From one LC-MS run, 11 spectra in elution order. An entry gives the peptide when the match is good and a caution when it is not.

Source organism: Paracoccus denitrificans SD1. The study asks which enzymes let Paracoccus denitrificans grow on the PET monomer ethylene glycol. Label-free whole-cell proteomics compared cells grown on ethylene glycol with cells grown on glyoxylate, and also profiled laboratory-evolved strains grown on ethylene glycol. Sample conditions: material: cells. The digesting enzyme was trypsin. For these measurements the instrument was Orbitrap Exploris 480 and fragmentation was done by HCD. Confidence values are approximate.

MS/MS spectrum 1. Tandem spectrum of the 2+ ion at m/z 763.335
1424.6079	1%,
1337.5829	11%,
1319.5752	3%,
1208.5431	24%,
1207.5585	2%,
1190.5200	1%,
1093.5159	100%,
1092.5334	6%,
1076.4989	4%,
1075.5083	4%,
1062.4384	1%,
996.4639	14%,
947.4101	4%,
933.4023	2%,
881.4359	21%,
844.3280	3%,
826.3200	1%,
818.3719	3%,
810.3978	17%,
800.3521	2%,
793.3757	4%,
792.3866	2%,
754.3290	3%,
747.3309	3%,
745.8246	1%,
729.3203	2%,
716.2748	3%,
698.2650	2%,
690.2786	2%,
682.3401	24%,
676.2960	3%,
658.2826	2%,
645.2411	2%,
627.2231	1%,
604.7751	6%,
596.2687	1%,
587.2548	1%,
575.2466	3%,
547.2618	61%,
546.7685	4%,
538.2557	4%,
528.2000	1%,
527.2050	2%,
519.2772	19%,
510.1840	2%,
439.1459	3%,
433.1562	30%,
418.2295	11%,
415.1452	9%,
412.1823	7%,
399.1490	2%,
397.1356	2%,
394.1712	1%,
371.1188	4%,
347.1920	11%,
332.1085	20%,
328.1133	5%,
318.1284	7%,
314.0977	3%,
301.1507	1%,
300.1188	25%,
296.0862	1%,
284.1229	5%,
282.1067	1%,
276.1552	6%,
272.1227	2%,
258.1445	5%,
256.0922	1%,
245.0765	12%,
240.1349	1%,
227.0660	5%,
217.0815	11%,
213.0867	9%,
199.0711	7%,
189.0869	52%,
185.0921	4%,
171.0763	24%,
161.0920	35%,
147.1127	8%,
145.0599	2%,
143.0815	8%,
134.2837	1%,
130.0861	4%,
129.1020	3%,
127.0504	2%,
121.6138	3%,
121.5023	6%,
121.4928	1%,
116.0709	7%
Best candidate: none found
Seems to contain ions of: TSEDPNAQYTAAEK (2+), giving y1 147.1127, b2 189.0869, y2 276.1552, b3 318.1284, y3 347.1920, y4 418.2295, b4 433.1562, y5 519.2772, y6 682.3401, y7 810.3978, y8 881.4359, y10 1092.5334, y11 1207.5585

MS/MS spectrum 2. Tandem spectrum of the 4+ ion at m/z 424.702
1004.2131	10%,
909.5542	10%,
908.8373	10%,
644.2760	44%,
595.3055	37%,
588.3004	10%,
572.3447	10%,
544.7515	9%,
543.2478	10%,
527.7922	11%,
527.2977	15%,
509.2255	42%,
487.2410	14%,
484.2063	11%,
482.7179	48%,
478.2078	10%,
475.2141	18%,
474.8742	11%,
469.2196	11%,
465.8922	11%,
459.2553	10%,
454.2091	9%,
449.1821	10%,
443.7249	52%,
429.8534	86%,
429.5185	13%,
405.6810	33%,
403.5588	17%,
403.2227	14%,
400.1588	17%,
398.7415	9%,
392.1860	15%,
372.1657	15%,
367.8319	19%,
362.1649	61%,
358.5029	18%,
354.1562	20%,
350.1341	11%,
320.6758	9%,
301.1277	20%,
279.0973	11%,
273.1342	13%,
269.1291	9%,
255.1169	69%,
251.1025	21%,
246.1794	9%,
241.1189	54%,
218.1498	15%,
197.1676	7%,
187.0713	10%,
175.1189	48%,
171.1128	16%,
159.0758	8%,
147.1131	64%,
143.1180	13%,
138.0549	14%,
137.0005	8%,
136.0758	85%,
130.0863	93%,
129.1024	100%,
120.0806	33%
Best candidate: no reliable match

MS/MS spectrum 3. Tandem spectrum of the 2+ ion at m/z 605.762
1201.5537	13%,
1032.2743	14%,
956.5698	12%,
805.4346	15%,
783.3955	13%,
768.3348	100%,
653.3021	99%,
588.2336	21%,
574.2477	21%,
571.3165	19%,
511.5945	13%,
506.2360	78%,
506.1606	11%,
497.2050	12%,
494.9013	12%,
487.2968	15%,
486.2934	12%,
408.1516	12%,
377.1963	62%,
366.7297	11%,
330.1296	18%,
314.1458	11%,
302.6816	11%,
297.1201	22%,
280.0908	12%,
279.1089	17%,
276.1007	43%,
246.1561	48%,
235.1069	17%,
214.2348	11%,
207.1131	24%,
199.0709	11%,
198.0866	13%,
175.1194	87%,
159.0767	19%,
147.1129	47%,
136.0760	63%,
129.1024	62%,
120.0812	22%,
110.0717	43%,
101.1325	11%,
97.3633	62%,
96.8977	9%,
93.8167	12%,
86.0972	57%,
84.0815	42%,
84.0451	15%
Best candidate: none found

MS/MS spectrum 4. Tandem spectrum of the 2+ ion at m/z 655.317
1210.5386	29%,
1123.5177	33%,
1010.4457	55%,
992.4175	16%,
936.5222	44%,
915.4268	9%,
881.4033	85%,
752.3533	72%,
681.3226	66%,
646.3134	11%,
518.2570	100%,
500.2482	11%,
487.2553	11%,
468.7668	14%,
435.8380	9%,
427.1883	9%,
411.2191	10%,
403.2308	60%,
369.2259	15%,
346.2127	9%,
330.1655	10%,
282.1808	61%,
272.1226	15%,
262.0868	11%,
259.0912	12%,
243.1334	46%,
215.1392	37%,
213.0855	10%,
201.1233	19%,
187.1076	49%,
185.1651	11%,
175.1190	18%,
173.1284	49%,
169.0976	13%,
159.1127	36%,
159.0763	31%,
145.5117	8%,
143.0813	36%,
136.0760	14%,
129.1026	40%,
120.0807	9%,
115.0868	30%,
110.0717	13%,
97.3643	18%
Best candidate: unknown

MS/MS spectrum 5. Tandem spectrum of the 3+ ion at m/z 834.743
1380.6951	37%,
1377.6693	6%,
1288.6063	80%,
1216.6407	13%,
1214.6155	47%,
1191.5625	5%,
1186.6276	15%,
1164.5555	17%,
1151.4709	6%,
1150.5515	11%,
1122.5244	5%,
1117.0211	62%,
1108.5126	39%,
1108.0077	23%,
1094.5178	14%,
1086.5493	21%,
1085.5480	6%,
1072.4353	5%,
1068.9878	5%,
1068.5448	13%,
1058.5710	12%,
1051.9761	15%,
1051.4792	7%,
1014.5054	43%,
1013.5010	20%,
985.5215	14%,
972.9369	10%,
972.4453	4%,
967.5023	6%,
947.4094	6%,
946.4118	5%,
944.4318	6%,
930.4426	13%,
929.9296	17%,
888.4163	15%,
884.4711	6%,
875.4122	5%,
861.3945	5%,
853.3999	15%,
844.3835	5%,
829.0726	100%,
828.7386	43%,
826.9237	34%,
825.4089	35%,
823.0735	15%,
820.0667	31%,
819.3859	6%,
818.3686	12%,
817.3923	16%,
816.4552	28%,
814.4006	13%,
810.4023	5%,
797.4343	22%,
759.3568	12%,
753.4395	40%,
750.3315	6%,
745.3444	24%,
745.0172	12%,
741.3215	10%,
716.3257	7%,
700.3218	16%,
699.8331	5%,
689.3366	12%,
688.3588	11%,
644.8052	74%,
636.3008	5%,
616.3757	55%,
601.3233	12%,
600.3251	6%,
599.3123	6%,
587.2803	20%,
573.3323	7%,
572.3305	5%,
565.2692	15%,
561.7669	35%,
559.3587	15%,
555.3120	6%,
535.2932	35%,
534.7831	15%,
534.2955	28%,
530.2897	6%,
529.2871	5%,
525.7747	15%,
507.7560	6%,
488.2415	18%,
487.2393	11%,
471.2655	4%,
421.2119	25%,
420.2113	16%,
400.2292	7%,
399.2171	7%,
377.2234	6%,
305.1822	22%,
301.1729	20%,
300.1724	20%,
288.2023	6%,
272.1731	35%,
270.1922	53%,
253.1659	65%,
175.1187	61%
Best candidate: no reliable match

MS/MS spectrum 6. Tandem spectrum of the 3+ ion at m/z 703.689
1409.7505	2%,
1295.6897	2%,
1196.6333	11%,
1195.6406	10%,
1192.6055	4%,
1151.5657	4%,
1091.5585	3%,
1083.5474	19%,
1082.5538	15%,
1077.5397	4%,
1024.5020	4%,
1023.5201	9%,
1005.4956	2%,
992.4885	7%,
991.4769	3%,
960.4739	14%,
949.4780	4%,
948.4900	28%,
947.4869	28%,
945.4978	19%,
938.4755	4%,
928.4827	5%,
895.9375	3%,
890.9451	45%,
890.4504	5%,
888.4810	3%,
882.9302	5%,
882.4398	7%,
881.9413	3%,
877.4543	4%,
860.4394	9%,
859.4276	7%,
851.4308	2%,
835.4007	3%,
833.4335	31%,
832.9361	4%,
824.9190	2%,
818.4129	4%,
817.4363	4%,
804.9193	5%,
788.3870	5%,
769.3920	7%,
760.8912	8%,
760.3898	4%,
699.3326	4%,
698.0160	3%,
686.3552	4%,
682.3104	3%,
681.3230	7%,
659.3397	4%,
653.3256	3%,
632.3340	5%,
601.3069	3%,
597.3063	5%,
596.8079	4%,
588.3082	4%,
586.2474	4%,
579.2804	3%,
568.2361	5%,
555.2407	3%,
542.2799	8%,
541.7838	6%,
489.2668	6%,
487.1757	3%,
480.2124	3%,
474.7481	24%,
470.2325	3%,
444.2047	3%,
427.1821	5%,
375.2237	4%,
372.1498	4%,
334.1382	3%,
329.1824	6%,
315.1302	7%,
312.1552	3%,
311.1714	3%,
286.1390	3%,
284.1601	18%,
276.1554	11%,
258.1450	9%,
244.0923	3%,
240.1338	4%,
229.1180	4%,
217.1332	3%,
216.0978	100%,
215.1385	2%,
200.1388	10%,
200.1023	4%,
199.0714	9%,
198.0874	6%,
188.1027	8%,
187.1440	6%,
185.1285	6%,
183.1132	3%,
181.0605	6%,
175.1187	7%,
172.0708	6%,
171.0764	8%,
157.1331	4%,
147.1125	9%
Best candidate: unidentified

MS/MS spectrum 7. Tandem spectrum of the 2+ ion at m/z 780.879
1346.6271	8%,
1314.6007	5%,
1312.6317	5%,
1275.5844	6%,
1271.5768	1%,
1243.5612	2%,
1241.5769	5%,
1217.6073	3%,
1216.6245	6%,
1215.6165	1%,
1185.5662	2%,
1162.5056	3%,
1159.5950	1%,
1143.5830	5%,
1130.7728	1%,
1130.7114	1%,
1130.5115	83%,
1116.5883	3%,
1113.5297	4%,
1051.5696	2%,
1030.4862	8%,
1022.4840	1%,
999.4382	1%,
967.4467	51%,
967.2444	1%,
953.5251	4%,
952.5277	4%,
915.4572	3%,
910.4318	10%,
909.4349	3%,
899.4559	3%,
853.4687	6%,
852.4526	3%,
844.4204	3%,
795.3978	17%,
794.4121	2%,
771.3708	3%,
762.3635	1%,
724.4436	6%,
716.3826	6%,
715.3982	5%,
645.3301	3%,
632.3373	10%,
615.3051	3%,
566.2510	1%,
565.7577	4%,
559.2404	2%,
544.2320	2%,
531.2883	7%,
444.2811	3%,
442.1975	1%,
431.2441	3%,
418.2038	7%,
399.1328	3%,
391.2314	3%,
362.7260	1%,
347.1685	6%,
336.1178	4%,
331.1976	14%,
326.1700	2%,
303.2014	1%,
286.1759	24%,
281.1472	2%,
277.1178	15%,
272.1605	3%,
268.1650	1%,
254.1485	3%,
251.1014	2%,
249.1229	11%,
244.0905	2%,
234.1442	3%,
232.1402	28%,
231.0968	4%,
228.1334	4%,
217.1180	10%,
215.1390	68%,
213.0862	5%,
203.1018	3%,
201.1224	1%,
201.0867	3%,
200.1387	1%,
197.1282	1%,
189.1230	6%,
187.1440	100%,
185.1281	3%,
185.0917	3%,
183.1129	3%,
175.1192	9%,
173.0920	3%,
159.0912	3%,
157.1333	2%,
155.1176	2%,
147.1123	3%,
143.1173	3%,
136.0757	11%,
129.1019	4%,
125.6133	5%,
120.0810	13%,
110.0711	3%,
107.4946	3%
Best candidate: none found

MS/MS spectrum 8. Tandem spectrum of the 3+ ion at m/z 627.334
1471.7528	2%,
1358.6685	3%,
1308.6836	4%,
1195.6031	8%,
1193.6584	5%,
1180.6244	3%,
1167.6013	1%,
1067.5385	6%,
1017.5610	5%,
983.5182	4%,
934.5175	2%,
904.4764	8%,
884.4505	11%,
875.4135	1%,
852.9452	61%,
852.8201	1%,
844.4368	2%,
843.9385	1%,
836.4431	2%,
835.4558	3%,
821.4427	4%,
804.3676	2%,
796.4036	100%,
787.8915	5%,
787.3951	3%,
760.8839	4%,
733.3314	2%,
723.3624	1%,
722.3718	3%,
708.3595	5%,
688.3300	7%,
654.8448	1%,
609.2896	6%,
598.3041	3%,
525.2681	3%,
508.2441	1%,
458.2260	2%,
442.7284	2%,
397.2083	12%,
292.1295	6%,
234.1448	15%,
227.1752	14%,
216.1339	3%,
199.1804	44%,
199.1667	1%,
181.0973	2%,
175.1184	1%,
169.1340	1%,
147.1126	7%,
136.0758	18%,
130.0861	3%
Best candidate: not identified

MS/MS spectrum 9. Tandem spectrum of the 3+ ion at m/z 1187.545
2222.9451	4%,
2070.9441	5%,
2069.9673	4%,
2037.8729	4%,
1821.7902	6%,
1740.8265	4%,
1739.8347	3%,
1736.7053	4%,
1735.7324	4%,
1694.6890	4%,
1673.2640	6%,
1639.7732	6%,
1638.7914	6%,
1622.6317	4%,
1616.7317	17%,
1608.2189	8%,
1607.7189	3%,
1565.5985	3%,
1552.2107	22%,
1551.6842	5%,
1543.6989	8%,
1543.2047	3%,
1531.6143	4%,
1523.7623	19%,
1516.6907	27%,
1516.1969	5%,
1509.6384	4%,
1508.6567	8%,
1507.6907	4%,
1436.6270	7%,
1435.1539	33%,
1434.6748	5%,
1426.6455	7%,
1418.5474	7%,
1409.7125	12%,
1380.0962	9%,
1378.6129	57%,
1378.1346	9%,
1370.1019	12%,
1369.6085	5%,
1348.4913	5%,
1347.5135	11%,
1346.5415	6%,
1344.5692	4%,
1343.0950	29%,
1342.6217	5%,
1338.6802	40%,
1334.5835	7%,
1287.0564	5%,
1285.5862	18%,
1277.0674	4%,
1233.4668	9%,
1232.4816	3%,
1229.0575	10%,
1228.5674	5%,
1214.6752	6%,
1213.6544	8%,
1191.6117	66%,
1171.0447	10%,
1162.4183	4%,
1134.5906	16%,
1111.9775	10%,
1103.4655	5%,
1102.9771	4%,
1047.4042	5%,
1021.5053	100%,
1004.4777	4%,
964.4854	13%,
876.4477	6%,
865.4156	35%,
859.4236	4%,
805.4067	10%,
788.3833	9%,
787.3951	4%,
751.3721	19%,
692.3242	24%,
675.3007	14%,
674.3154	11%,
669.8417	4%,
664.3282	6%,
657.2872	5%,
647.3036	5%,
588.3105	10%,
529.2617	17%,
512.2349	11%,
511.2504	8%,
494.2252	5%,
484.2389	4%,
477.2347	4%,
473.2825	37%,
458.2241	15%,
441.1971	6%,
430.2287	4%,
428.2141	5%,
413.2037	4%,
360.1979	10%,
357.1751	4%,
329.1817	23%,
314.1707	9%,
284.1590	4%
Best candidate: no confident match
Seems to contain ions of: TNLEAYIANNDRDSNETDNAFGIGVNYDLGGAR (3+), giving b3 329.1817, y4 360.1979, b4 458.2241, y5 473.2825, b5 529.2617, y6 588.3105, b6 692.3242, y7 751.3721, b7 805.4067, y8 865.4156, b8 876.4477, y9 964.4854, y10 1021.5053, y11 1134.5906, y12 1191.6117, y13 1338.6802, y14 1409.7125, y15 1523.7623, y16 1638.7914, y17 1739.8347

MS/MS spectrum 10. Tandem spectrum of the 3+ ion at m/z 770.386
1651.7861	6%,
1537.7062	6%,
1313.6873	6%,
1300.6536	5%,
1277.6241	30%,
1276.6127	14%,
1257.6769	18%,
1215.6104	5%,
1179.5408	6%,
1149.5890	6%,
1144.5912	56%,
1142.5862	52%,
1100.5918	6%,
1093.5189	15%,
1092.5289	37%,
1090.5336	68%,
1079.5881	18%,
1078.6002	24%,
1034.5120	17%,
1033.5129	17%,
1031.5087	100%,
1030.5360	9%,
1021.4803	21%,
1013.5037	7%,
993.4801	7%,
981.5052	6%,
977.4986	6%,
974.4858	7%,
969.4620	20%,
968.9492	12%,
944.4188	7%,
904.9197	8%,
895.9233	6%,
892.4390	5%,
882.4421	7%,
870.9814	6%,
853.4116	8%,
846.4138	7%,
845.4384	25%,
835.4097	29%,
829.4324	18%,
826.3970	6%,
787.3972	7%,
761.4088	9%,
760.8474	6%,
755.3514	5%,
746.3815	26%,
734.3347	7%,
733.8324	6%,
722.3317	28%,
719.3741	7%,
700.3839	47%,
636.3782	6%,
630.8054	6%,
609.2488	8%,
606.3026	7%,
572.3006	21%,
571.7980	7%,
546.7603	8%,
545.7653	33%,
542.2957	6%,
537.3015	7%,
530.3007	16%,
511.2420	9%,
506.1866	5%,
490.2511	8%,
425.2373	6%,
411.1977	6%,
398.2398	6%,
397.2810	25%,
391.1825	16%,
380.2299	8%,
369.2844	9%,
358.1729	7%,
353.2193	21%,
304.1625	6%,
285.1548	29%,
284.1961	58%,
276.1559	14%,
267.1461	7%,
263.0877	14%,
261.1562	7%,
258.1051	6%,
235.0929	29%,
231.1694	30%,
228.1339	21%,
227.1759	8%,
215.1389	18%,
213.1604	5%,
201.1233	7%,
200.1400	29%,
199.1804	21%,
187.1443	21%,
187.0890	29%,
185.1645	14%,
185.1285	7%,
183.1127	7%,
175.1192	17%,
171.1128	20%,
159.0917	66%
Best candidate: unassigned

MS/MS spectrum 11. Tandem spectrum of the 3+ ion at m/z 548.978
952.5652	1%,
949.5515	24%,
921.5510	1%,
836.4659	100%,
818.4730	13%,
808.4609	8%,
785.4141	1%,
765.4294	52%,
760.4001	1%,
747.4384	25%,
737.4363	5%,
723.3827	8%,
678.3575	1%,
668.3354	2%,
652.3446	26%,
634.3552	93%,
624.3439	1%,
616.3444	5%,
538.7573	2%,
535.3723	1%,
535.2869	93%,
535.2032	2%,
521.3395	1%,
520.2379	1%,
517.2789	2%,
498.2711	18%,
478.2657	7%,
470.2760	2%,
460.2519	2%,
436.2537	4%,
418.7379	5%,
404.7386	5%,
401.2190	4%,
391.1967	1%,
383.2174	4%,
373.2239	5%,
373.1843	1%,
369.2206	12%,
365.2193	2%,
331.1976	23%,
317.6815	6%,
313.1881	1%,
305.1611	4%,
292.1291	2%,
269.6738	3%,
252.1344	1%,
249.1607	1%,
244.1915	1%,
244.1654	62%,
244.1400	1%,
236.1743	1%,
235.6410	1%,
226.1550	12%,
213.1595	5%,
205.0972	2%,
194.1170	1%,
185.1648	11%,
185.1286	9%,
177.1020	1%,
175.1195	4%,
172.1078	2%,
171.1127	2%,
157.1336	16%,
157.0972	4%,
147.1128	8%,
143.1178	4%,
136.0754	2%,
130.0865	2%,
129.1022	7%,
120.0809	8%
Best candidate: none found